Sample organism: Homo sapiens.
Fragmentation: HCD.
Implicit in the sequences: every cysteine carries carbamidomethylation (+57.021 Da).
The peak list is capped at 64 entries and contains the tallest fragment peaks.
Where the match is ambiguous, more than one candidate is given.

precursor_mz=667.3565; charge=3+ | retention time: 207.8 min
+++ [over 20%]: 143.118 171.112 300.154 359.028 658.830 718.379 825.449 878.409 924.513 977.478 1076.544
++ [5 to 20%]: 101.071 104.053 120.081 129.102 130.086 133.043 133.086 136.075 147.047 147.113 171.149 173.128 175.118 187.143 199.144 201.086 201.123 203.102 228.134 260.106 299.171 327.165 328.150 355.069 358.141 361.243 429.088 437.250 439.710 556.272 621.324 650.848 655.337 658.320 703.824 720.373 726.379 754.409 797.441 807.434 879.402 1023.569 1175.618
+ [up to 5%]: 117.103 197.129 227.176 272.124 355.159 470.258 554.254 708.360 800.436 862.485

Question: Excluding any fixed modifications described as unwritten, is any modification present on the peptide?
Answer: No, nothing to report.

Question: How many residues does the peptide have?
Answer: A total of 20 residues.

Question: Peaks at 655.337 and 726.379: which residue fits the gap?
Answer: gap=71.042; residue=alanine (A); residue mass=71.037

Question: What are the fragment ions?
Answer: 147.113 [y1], 361.243 [y3], 621.324 [y5], 718.379 [y6], 878.409 [y7], 439.710 [y7^2+], 977.478 [y8], 1076.544 [y9], 1175.618 [y10], 171.112 [b2], 228.134 [b3], 299.171 [b4], 655.337 [b8], 726.379 [b9], 825.449 [b10], 924.513 [b11], 129.102 [y1-H2O], 130.086 [y1-NH3], 437.250 [b6-H2O], 708.360 [b9-H2O], 807.434 [b10-H2O], 143.118 [a2], 171.149 [int. VV-CO], 199.144 [int. VV], 201.086 [int. AE], 260.106 [int. VC], 272.124 [int. AEA], 300.154 [int. VAE], 358.141 [int. PME], 104.053 [immonium M], 133.043 [immonium C(cam)]

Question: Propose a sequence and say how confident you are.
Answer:
  GLGAGVAEAVVVVCPMETIK 0.99

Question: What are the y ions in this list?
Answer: y1, y3, y5, y6, y7, y8, y9 and y10.